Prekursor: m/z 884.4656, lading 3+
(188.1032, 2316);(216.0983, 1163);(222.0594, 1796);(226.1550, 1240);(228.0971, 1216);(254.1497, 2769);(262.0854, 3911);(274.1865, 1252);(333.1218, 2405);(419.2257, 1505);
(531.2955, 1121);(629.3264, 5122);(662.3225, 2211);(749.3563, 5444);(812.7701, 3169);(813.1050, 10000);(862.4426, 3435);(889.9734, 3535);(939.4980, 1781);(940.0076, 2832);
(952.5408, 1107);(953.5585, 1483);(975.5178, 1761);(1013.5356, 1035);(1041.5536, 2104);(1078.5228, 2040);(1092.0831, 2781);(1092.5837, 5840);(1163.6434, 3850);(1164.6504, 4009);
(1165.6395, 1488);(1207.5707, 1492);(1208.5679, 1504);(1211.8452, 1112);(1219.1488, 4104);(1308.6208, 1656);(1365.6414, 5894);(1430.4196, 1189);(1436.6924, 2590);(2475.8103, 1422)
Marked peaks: a2+ at 188.1032, b2+ at 216.0983, int. PGV at 254.1497, y2+ at 274.1865, y5+ at 629.3264, y25+++ at 812.7701, y18++ at 889.9734, y8+ at 952.5408, y21++ at 1041.5536, y22++ at 1092.0831, y22++ 13C at 1092.5837, y10+ at 1163.6434, y10+ 13C at 1164.6504
Suggested sequence: NTPGVTGFVGSAGAGSKPNPLLPEEVR, 90%
Calculated mass: 2650.3715 Da; Error: +1.3 ppm; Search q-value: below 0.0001; Species: Staphylococcus aureus; Precursor neutral mass: 2650.375 Da

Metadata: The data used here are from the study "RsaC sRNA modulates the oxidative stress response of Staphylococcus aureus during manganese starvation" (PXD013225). This one is from Staphylococcus aureus. The sample: material: cytoplasmic proteins; method: label-free nanoLC-MS/MS. Digestion of the proteins employed trypsin.